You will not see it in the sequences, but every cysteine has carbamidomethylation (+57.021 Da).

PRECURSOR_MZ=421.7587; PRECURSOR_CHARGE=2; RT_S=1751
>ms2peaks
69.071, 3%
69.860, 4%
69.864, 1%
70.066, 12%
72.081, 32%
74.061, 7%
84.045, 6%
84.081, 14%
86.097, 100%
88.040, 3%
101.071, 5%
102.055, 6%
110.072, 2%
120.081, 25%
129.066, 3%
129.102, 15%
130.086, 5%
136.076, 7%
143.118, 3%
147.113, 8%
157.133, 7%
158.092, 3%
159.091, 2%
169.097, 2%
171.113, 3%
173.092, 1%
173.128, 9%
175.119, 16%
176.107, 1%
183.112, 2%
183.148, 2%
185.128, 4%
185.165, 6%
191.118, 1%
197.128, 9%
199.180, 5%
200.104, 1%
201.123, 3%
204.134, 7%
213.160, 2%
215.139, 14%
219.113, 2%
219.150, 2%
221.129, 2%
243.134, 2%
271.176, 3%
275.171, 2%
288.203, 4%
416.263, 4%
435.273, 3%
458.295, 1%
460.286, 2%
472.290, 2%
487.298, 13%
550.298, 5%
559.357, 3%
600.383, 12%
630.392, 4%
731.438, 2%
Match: EILAQLR
Posterior probability: 99%
Alternative assignments: none
Modified residues: none
Chemical formula: C37H67N11O11
Precursor mass error: +0.8 ppm
Explained intensity: 47%
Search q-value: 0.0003
Source protein: Rho GTPase-activating protein 29 (ARHGAP29, Q52LW3)
Position in protein: 409-415
Measured neutral mass: 841.503 Da
Order taken from the database: E1-I2
Matched peaks: E-H2O immonium at 84.05; L/I immonium at 86.10; Q immonium at 101.07; a1 at 102.06; internal LA-CO at 157.13; y1-NH3 at 158.09; y1 at 175.12; internal LA at 185.13; internal AQ at 200.10; a2 at 215.14; b2 at 243.13; y2-NH3 at 271.18; y2 at 288.20; y3 at 416.26; y4 at 487.30; y5 at 600.38

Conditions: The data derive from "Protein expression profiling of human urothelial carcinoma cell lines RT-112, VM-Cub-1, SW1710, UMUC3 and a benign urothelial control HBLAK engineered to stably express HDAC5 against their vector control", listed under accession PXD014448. The sample comes from Homo sapiens. Experimental condition: strain: SW1710; material: cultured cells; genotype: HDAC5 overexpression (lentiviral); health: urothelial carcinoma; medium: DMEM GlutaMAX with 10% fetal calf serum. The proteins underwent trypsin digestion. Acquisition: HCD on Q Exactive.